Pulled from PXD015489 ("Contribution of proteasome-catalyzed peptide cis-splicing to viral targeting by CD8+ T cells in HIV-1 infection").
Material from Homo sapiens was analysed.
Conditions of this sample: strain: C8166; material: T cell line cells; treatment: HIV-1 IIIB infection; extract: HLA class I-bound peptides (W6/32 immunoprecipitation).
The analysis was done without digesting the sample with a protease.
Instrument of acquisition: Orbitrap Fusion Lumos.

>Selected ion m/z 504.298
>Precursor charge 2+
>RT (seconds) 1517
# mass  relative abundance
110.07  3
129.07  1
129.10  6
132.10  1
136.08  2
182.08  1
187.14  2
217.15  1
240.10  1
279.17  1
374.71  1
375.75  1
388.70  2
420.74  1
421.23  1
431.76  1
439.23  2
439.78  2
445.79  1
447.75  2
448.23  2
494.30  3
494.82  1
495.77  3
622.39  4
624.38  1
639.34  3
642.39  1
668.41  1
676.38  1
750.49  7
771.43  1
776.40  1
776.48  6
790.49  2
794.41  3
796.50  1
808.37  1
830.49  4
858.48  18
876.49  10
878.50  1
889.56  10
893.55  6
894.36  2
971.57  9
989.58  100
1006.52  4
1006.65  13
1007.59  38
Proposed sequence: EQKKKSFL
Probability: 0.99
Modified residues: none; Explained intensity: 30%; Bonds covered: 7 of 7; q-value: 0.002; From protein: Tripartite motif-containing protein 59 (TRIM59, Q8IWR1); Organism: Homo sapiens; Observed mass: 1006.581 Da; Stretches of unproven order: none
Fragment ions: 132.10 (y1); 240.10 (b2-H2O); 279.17 (y2); 375.75 (y6++); 439.78 (y7++); 494.30 (y4); 622.39 (y5); 624.38 (b5-H2O); 642.39 (b5); 750.49 (y6); 858.48 (b7-H2O); 876.49 (b7); 1007.59 (p)